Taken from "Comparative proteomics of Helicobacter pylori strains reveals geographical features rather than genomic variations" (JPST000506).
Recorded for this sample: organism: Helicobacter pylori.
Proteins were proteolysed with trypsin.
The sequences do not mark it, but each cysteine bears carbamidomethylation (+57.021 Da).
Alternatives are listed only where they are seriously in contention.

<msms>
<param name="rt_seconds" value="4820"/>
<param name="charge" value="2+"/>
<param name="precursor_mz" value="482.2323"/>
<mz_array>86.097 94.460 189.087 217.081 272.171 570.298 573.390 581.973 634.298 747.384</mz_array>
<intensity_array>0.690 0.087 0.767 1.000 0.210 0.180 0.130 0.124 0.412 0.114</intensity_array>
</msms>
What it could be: {"SELNM[Oxidation]TPR": "fairly high"}
Mods: oxidation on M5
Formula: C38H66N12O15S
Mass error: +0.9 ppm
Share of listed intensity explained: 91%
Backbone bonds with an ion: 3 of 7
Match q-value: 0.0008
Protein match: ATP-dependent protease ATPase subunit HslU (hslU, A0AAE7ARV1)
Observed mass: 962.450 Da
Order not shown by the fragments: S1-E2, N4-T6, P7-R8
Fragment assignments:
- b2, 217.08
- a2, 189.09
- Imm-L/I, 86.10
- y5, 634.30
- y2, 272.17
- y5-64, 570.30
- y6, 747.38